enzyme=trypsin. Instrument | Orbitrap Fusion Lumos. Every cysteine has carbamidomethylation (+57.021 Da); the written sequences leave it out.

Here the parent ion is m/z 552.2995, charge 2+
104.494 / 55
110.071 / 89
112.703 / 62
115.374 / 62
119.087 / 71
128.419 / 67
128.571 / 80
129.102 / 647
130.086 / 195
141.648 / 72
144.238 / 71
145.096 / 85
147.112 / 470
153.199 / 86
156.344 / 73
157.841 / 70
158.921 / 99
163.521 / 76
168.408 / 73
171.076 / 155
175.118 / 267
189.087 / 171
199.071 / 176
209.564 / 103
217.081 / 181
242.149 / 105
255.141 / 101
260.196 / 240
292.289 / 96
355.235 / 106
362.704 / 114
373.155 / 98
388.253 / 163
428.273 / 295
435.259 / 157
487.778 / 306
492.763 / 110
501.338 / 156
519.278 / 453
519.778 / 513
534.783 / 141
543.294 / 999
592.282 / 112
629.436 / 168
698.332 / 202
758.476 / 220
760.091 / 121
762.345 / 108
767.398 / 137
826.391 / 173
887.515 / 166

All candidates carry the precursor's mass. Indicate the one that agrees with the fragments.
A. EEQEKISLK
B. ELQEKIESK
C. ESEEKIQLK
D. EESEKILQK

C, namely ESEEKIQLK.

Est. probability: 0.99
Assignments: 147.112 [y1] | 260.196 [y2] | 388.253 [y3] | 501.338 [y4] | 629.436 [y5] | 758.476 [y6] | 887.515 [y7] | 487.778 [y8 2+] | 217.081 [b2] | 129.102 [y1-H2O] | 130.086 [y1-NH3] | 435.259 [y7-H2O 2+] | 199.071 [b2-H2O] | 698.332 [b6-H2O] | 826.391 [b7-H2O] | 189.087 [a2] | 543.294 [precursor-H2O 2+] | 242.149 [internal IQ] | 355.235 [internal IQL]